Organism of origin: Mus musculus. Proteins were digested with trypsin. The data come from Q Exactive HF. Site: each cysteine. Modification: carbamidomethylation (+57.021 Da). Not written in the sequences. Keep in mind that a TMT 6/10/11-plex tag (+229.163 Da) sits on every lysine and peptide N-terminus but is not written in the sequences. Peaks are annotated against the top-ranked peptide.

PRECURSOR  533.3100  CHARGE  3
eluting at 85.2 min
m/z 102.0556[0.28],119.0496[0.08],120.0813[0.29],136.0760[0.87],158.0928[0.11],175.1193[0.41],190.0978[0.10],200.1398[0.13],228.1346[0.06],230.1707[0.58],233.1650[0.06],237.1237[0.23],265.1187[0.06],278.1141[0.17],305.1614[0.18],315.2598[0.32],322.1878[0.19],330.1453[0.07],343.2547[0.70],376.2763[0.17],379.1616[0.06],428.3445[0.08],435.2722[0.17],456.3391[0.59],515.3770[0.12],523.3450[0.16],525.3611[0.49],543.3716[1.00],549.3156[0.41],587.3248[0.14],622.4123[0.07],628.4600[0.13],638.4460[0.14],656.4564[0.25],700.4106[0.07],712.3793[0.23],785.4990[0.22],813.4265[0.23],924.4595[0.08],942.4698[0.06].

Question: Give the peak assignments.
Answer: y1 +R 175.1193, y2 +F 322.1878, y3 +L 435.2722, y4 +N 549.3156, y5 +Y 712.3793, y6 +T 813.4265, y7 +E 942.4698, b1 +I 343.2547, b2 +I 456.3391, b3 +S 543.3716, b4 +L 656.4564, b5 +E 785.4990, y1-NH3 158.0928, y2-NH3 305.1614, y7-H2O 924.4595, b3-H2O 525.3611, b4-H2O 638.4460, a1 315.2598, a2 428.3445, a3 515.3770, a4 628.4600, int. NL-CO 200.1398, int. NL 228.1346, int. TY-CO 237.1237, int. TY 265.1187, int. YN 278.1141, int. TYN 379.1616, Imm-E 102.0556, Imm-F 120.0813, Imm-Y 136.0760, tag ion 230.1707

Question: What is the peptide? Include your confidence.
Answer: IISLETYNLFR
Conf.: 0.99
Alternative assignments: none close

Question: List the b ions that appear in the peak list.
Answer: b1, b2, b3, b4 and b5.